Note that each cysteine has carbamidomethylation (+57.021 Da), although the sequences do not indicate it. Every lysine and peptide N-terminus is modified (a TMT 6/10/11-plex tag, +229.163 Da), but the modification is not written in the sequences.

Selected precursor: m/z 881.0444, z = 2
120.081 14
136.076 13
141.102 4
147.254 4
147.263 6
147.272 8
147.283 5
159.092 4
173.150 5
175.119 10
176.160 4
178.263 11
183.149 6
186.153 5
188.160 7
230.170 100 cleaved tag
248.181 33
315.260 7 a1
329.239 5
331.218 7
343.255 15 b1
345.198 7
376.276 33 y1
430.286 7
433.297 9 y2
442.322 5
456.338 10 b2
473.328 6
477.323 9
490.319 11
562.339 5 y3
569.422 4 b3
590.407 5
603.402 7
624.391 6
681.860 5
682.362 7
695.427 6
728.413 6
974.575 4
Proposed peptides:
#1 LLLSSETLIEGK	0.99
Modifications: only the fixed ones; Elemental formula: C74[13C]8H143N15[15N]2O24; Theoretical neutral mass: 1760.0701 Da; Error: +2.4 ppm; Share of listed intensity explained: 43%; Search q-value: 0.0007; Protein's organism: Cricetulus griseus; Residues whose order the peaks leave open: S4-I9

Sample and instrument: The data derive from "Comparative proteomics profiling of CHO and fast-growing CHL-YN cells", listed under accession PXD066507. The sample was taken from Cricetulus griseus. RIPA lysis, DTT/iodoacetamide, SP3 cleanup, on-bead trypsin digestion, TMT10plex labelling, pooling, basic reversed-phase fractionation into 24 fractions; nanoLC C18 90 min gradient, Orbitrap Fusion Lumos, data-dependent top-15 HCD MS2. Recorded for this sample: tmt channels: CHO-K1-IgG cells, CHL-YN-IgG cells, lung tissue (triplicates); fraction: 12. The proteins underwent trypsin digestion. Instrument = Orbitrap Fusion Lumos; fragmentation = HCD.